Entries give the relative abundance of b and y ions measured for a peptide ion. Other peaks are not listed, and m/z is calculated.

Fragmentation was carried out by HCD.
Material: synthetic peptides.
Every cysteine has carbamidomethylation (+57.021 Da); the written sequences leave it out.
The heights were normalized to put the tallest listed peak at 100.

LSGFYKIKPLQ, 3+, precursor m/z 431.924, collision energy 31
147.08,32(y1+) 201.12,8(b2+) 260.16,6(y2+) 357.21,29(y3+) 445.28,9(y7++) 485.31,18(y4+) 518.81,7(y8++) 547.32,20(y9++)
590.84,100(y10++) 598.39,17(y5+) 696.37,16(b6+) 726.49,21(y6+) 889.55,15(y7+) 1034.60,8(b9+)

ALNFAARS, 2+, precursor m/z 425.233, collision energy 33
185.13,22(b2+) 262.15,4(y2+) 299.17,7(b3+) 333.19,19(y3+) 404.23,44(y4+) 446.24,3(b4+) 551.29,47(y5+) 665.34,100(y6+)
778.42,3(y7+)

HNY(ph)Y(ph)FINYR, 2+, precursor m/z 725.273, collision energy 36
175.12,67(y1+) 252.11,100(b2+) 338.18,61(y2+) 452.23,81(y3+) 495.14,27(b3+) 565.31,36(y4+) 712.38,49(y5+) 738.17,26(b4+)
885.24,34(b5+) 955.41,39(y6+) 998.32,13(b6+) 1112.36,10(b7+) 1198.44,45(y7+) 1312.48,53(y8+)